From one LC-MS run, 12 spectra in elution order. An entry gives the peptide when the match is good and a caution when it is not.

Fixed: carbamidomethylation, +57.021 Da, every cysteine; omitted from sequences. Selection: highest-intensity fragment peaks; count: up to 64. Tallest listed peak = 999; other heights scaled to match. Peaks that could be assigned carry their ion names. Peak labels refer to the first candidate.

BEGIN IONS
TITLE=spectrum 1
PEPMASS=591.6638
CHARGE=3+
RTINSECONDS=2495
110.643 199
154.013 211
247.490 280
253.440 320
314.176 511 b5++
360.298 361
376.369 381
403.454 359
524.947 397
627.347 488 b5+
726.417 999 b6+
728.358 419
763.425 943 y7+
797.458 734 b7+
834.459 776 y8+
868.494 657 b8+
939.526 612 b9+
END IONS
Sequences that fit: {"KQEIQVAAAASLTDVTK": "90%"}
Modifications: none | Elemental formula: C76H133N21O27 | Precursor error: +0.9 ppm

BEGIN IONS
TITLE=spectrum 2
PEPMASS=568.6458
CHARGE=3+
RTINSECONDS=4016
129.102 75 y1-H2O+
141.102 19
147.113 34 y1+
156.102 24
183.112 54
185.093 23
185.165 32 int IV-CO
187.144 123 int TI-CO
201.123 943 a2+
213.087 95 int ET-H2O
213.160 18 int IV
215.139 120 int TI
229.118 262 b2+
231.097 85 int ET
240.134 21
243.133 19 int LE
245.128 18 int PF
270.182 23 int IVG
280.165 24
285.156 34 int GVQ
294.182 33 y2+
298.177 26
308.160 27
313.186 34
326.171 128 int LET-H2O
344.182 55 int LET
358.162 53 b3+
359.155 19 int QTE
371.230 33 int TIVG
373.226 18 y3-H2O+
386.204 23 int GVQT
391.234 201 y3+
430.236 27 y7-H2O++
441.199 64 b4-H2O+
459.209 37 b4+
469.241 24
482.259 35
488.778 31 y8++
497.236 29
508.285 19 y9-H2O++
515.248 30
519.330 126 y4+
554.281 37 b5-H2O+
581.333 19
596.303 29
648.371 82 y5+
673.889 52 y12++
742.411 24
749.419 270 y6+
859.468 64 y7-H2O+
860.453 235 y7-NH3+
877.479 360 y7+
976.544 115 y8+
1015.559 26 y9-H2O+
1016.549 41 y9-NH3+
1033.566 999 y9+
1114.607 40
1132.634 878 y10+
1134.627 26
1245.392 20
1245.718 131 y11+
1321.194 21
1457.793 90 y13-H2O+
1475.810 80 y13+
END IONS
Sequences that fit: {"DLETIVGVQTEKPFK": "99%"}
Modifications: none | Elemental formula: C77H126N18O25 | Precursor error: +0.8 ppm

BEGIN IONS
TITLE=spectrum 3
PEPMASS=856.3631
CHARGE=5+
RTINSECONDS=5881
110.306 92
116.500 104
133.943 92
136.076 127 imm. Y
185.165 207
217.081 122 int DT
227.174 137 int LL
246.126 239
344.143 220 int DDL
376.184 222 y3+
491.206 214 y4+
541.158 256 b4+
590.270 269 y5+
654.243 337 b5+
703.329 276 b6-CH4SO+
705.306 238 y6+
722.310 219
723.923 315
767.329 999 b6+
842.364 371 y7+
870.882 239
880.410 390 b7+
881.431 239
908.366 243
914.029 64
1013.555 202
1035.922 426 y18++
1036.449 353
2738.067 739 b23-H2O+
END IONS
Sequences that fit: {"M[Oxidation]YDDLLIVADTCLCEYTDHGHCGVIDDHTHDVDNDK": "90%"}
Modifications: oxidation on M1 | Elemental formula: C177H265N49O67S4 | Precursor error: +1.7 ppm

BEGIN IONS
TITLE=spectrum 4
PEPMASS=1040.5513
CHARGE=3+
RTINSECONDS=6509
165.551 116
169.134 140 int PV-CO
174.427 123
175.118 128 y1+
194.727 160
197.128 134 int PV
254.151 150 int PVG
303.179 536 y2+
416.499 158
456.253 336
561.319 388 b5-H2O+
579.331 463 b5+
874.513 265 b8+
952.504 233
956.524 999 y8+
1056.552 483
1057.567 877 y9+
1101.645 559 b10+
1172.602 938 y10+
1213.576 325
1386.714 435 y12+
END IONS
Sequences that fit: {"INHTIPVVNIPVGYSETIDTPVQTLDQR": "90%"}
Modifications: none | Elemental formula: C138H223N37O45 | Precursor error: +0.7 ppm

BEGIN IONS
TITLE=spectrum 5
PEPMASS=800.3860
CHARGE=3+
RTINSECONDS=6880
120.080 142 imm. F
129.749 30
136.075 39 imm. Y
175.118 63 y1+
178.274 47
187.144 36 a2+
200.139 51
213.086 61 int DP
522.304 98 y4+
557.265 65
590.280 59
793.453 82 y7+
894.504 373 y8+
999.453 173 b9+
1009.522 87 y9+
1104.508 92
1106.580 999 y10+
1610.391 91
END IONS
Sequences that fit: {"ITTEDPLNDFM[Oxidation]PDTGTIIAYR": "90%"}
Modifications: oxidation on M11 | Elemental formula: C105H163N25O37S | Precursor error: -0.0 ppm

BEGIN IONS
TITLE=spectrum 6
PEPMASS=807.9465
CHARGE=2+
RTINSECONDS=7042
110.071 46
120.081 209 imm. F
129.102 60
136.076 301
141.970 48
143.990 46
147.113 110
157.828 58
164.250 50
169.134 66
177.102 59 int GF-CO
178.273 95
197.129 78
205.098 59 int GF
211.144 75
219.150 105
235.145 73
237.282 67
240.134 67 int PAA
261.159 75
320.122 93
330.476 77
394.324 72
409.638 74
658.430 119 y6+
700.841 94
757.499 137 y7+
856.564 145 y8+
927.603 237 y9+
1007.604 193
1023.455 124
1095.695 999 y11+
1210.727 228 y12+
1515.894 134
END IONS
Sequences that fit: {"EAGFDPAAVVVVATIR": "90%"}
Modifications: none | Elemental formula: C73H119N19O22 | Precursor error: +0.5 ppm

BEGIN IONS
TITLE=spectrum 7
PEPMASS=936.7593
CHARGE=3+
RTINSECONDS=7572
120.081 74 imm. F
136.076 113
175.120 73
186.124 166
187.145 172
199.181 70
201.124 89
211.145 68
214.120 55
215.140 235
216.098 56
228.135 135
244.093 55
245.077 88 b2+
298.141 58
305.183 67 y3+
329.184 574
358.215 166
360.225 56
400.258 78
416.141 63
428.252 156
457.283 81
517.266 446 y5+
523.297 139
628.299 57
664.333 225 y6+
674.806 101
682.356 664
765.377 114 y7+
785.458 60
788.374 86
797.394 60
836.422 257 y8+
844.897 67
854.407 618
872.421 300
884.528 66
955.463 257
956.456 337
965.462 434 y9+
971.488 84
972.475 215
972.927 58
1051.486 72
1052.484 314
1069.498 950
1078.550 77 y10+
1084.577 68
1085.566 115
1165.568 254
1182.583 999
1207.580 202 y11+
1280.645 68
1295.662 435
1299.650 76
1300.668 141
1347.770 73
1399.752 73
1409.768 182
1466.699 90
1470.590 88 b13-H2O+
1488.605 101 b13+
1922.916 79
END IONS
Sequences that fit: {"EDVM[Oxidation]DGVEHMITDIEIEATFPDGTK": "65%", "EDVMDGVEHM[Oxidation]ITDIEIEATFPDGTK": "25%"}

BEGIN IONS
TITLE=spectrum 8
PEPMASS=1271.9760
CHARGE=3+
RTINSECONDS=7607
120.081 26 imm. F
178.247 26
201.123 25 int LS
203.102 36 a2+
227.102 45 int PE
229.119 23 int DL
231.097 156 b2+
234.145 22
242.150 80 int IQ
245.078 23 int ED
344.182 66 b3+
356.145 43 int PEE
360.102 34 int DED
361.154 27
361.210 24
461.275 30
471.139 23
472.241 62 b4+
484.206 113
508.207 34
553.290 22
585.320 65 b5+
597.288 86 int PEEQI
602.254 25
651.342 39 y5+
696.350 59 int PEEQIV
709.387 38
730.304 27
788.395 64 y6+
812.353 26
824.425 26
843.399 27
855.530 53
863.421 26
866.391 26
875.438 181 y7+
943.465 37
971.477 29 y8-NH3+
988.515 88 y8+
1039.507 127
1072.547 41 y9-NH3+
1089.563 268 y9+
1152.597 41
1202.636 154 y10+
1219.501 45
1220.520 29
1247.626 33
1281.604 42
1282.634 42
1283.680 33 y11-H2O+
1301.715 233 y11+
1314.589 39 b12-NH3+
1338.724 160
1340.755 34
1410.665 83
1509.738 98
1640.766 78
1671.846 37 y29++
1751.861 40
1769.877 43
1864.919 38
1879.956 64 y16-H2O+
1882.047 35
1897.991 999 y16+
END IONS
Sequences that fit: {"TEIQLGGFENLEDEDLIPEEQIVITLSHNNYIK": "90%"}
Modifications: none | Elemental formula: C169H265N41O59 | Precursor error: +1.7 ppm

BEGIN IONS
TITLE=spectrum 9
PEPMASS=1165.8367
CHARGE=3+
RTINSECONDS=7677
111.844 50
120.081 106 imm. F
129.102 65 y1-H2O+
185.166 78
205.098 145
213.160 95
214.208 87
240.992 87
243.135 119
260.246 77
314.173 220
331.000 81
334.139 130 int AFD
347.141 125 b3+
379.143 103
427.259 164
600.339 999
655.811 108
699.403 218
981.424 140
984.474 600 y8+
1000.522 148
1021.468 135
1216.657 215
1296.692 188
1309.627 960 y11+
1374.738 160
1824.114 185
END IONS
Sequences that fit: {"SMQIQNDLGSDIMMAFDECPPMPAEYDYVK": "60%"}

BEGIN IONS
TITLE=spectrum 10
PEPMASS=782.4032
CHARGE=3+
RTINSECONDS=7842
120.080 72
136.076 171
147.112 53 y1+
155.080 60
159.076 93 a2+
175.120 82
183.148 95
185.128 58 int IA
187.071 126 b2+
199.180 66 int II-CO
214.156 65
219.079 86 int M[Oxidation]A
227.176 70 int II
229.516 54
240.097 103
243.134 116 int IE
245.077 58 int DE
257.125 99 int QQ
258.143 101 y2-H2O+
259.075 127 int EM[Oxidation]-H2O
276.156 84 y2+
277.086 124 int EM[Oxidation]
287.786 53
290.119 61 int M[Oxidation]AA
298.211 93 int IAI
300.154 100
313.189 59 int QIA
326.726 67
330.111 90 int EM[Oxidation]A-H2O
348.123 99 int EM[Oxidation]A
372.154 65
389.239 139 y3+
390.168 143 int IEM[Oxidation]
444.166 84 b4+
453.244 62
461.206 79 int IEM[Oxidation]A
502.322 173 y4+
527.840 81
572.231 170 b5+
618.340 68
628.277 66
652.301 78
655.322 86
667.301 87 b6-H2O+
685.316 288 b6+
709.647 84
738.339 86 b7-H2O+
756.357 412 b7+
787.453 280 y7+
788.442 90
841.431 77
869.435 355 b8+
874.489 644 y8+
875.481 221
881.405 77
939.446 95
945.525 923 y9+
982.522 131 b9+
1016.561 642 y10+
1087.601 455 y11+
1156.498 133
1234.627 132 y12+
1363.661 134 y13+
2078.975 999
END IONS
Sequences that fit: {"ADEQQIAIIEM[Oxidation]AAASGLDLLEK": "99%"}
Modifications: oxidation on M11 | Elemental formula: C100H169N25O37S | Precursor error: +2.0 ppm

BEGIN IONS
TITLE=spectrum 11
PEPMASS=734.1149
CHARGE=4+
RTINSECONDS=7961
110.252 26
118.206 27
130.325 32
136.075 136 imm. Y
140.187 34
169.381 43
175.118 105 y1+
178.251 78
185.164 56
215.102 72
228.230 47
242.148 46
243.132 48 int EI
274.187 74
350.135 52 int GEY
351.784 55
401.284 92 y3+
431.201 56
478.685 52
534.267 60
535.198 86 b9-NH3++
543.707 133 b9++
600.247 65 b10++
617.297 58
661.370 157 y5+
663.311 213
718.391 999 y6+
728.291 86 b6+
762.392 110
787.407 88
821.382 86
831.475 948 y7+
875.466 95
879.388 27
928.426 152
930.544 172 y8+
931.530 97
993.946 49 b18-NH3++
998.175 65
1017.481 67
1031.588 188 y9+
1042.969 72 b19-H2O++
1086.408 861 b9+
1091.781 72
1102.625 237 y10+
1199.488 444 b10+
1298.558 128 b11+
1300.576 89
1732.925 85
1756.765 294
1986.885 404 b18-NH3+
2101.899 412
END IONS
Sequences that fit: {"VHDDFNENDLVLGEYAATVIGMEILR": "90%"}
Modifications: none | Elemental formula: C129H201N33O43S | Precursor error: +1.0 ppm

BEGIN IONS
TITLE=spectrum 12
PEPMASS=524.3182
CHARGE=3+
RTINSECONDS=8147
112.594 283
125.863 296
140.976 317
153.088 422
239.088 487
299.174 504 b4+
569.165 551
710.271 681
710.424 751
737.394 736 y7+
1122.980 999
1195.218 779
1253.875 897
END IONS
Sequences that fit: {"AGAVVPILLGMIAAFK": "60%"}

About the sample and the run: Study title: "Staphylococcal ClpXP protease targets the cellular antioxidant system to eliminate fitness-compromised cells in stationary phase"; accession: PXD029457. The sample derives from Staphylococcus aureus. The study asks how Staphylococcus aureus maintains population fitness in stationary phase after growth with excess glucose, proposing that acetate-induced protein damage triggers ClpXP-dependent cell death by degrading antioxidant capacity. Proteomes of a clpP mutant and wild type were compared in stationary phase, with three biological replicates per group. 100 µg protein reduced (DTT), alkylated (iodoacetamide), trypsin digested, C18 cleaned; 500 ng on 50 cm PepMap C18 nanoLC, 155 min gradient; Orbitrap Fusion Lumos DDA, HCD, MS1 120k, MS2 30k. Digest: trypsin. Instrument of acquisition: Orbitrap Fusion Lumos.